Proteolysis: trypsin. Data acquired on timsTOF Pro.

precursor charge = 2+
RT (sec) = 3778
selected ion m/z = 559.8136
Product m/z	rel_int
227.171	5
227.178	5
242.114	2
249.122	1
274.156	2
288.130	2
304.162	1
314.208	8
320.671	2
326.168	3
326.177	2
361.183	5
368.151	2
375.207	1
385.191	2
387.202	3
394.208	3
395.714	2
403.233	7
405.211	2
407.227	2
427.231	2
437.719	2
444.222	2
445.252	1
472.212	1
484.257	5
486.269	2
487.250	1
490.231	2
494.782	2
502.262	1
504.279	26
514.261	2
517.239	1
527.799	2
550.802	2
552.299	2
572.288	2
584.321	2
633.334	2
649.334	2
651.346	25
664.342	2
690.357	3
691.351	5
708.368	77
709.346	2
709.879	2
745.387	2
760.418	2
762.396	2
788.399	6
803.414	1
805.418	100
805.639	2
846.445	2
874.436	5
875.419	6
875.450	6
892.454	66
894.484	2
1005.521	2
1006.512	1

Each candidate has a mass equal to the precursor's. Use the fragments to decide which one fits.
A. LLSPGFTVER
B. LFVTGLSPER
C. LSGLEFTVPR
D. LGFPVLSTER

Candidate A, LLSPGFTVER.

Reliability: 0.99
Annotation: b2 = 227.18, internal-SPG = 242.11, internal-FT = 249.12, y2 = 304.16, b3 = 314.21, y5++ = 326.18, y7-H2O++ = 394.21, y3 = 403.23, internal-GFTV = 405.21, y4-H2O = 486.27, y4-NH3 = 487.25, y4 = 504.28, y5-H2O = 633.33, y5 = 651.35, y6-H2O = 690.36, y6 = 708.37, y7-NH3 = 788.40, y7 = 805.42, y8-H2O = 874.44, y8-NH3 = 875.42, y8 = 892.45